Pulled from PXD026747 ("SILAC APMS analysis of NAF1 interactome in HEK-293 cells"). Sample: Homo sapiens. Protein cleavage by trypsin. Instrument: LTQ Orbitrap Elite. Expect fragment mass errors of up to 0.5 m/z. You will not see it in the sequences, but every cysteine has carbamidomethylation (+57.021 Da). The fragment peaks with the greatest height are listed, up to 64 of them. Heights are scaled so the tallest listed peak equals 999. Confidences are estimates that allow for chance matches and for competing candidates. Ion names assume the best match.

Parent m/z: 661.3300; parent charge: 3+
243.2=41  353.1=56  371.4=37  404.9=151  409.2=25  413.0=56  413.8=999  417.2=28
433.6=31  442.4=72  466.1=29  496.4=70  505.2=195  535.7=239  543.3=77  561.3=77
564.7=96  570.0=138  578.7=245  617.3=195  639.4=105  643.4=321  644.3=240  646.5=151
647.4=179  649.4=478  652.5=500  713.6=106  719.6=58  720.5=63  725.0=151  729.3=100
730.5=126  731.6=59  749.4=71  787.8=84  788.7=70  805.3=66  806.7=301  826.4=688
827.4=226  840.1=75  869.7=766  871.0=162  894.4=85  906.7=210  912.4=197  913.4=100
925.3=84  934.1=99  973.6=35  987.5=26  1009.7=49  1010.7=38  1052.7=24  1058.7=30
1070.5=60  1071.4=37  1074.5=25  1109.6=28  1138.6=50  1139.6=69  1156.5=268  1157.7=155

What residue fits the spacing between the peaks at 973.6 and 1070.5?
The gap comes to 96.9. The residue that fits is proline (P), residue mass 97.1.

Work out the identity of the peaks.
442.4	y3 +FNR(+6.02)
543.3	y4 +T
729.3	y6 +GE
826.4	y7 +P
413.8	y7(2+)
973.6	y8 +F
1070.5	y9 +P
535.7	y9(2+)
725.0	y12(2+) +TNY
806.7	y13(2+) +Y
906.7	y15(2+) +TV
749.4	b7
912.4	b8 +Y
505.2	b9(2+) +P
1156.5	b10 +F
578.7	b10(2+)
720.5	b13(2+) +PGE
894.4	b8-18
496.4	b9-18(2+)
1138.6	b10-18
570.0	b10-18(2+)
617.3	y10(2+) or b6-18
827.4	y7 13C
913.4	b8 13C
1071.4	y9 13C

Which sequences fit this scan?
AVTVYTNYPFPGETFNR(+6.02) (confidence 0.99)

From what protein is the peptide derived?
Glycogen debranching enzyme (AGL, P35573), residues 43 to 59.

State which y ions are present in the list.
y3, y4, y6, y7, y8, y9, y12, y13 and y15.

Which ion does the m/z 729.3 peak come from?
Ion y6 is the peak at m/z 729.3: the last 6 residues (GETFNR), charge 1+.